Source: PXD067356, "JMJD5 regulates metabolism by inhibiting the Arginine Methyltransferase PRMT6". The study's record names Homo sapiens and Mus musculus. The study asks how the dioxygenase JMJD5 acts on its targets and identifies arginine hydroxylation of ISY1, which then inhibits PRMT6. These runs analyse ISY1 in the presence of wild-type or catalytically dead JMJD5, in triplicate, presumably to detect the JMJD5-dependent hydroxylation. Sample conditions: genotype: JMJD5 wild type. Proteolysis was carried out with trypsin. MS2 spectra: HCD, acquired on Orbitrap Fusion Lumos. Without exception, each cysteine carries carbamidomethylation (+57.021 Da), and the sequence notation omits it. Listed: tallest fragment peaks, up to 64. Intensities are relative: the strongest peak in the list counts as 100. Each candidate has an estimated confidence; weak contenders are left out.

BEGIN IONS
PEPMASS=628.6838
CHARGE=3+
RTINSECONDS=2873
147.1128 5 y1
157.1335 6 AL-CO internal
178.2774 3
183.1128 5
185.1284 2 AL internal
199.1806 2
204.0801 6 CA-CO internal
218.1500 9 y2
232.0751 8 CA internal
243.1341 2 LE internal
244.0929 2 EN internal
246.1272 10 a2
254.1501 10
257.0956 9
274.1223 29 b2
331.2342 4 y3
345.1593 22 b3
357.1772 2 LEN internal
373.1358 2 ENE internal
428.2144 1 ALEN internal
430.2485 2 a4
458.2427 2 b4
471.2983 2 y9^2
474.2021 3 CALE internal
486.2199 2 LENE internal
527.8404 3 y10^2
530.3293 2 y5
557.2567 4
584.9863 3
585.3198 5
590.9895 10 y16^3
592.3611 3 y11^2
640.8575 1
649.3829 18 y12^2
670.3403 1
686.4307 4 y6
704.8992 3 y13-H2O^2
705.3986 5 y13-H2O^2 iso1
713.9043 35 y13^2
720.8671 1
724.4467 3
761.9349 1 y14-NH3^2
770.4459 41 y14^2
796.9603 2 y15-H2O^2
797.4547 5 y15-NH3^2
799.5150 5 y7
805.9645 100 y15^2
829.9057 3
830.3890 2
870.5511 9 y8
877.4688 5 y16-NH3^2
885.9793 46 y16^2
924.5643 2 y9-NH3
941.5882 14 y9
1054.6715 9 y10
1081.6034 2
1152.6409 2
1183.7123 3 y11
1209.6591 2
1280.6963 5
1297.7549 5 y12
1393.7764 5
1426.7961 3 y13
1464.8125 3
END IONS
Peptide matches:
* ICALENELAALRAQIAK: 99%
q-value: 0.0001
Protein match: Mitochondrial fission regulator 1 (MTFR1, Q15390)